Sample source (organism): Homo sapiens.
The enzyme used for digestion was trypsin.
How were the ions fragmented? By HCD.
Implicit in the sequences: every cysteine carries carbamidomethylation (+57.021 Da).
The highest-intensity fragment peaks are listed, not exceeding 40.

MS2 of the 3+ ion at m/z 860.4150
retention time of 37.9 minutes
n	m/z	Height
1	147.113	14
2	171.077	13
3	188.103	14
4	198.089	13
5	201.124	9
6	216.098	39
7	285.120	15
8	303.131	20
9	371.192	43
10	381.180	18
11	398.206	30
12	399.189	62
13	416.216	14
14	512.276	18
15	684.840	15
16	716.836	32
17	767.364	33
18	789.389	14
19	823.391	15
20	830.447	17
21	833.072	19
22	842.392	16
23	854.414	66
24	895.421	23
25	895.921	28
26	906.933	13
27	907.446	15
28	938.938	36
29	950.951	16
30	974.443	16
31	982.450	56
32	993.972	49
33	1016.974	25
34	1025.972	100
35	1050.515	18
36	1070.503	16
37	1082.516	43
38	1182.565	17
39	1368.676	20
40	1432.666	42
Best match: QSSLLSSSGAQTPGAHHFM[Oxidation]SEYLK, highly likely, 90%
Elemental formula: C111H171N31O38S | Calculated mass: 2578.2122 Da | Precursor mass error: +4.2 ppm | Bonds covered: 11 of 23 | Source protein: Mediator of RNA polymerase II transcription subunit 26 (MED26, O95402) | Protein positions: 493-516 | Observed mass: 2578.223 Da
What each peak is:
147.113  y1 +K
1070.503  y8
1432.666  y12
716.836  y12++
767.364  y13++ +T
895.421  y16++ +GAQ
938.938  y17++ +S
982.450  y18++ +S
1025.972  y19++ +S
1082.516  y20++ +L
1182.565  y22++ +SL
216.098  b2 +QS
303.131  b3 +S
416.216  b4 +L
1368.676  y12-CH4SO
684.840  y12-CH4SO++
993.972  y19-CH4SO++
1016.974  y19-H2O++
1050.515  y20-CH4SO++
198.089  b2-H2O
285.120  b3-H2O
398.206  b4-H2O
399.189  b4-NH3
512.276  b5-NH3
188.103  a2
854.414  parent-H2O+++
201.124  SL internal
895.921  y16++ isotope